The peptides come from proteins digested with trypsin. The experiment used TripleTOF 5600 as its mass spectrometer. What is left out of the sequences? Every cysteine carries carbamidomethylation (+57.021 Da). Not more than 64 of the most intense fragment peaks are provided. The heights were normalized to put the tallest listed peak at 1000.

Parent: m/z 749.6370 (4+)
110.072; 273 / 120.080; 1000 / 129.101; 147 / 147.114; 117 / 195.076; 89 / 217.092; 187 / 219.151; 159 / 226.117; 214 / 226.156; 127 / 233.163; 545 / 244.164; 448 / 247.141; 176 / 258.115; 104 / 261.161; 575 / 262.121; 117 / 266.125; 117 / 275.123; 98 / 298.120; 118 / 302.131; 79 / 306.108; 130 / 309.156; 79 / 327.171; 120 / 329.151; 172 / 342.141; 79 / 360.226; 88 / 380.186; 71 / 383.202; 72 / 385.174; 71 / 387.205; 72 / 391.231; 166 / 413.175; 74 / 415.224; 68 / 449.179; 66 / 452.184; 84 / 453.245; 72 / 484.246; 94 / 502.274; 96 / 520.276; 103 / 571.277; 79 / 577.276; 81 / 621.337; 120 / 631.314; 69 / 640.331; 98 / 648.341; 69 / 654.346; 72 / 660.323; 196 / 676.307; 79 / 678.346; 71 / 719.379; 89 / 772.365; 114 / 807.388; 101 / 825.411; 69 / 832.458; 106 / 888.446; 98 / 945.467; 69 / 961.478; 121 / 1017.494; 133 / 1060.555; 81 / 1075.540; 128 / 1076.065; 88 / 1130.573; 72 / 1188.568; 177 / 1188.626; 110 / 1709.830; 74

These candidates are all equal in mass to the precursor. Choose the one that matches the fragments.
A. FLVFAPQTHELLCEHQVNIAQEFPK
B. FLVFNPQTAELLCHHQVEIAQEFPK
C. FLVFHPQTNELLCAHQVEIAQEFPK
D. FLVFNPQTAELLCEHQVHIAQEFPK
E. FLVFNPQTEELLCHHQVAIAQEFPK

Option B, FLVFNPQTAELLCHHQVEIAQEFPK.

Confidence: 99%
Fragment ions:
ion	m/z
immonium H	110.07
immonium F	120.08
y1-H2O	129.10
y1	147.11
int PQ	226.12
y2-H2O	226.16
a2	233.16
y2	244.16
b2	261.16
int FN	262.12
int HQ	266.13
int HH	275.12
b3	360.23
int LLC	387.21
y3	391.23
y4-H2O	502.27
y4	520.28
b5	621.34
y5-NH3	631.31
int PQTAEL	640.33
y5	648.34
y11-H2O++	654.35
y6	719.38
y7	832.46
y9	1060.56
y18++	1075.54
b10-NH3	1130.57
y10	1188.63